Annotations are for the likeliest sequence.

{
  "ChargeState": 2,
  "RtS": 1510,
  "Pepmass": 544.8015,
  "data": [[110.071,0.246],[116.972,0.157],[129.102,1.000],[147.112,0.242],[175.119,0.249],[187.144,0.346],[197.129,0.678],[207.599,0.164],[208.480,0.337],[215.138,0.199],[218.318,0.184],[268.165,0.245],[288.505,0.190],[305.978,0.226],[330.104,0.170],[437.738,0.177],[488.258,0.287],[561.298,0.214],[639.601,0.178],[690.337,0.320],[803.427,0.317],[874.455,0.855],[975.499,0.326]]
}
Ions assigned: 147.11: y1+ +K, 561.30: y4+ +ERE, 690.34: y5+ +E, 803.43: y6+ +L, 874.46: y7+ +A, 437.74: y7++, 975.50: y8+ +T, 488.26: y8++, 215.14: b2+ +LT, 129.10: y1-H2O+, 197.13: b2-H2O+, 268.17: b3-H2O+, 187.14: a2+
Top candidate: LTALEEREK - 99%
Precursor error: +1.0 ppm; Cleavages seen: 6 of 8; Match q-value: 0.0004; Organism: Homo sapiens; Measured neutral mass: 1087.588 Da

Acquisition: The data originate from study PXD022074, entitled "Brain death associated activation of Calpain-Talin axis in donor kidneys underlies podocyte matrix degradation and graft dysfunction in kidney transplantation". Species sampled: Homo sapiens. The protein sample was treated with trypsin for digestion. Run on Q Exactive HF.